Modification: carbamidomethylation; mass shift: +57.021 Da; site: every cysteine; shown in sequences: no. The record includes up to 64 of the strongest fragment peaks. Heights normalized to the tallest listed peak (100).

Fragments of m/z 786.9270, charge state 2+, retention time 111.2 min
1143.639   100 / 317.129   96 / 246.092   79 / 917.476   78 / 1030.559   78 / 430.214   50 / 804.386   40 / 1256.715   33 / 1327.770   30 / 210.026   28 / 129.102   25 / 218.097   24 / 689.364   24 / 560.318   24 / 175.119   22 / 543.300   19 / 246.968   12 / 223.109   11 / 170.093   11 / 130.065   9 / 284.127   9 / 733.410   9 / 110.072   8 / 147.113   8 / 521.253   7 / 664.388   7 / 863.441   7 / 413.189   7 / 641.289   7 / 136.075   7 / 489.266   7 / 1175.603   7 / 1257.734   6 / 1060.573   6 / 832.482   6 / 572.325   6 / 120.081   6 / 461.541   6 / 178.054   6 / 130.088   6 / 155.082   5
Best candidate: NMAILILDEAGKER, near certain
PTMs: none
Theoretical neutral mass: 1571.8341 Da
Intensity explained: 77%
Cleavages seen: 9 of 13
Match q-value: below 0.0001
What each peak is:
175.119: y1
218.097: a2
246.092: b2
317.129: b3
413.189: b4-NH3
430.214: b4
543.300: b5
560.318: y5
572.325: y10 2+
664.388: y12 2+
689.364: y6
804.386: y7
917.476: y8
1030.559: y9
1143.639: y10
1256.715: y11
1327.770: y12

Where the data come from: Digestion protease: trypsin. The data come from Q Exactive.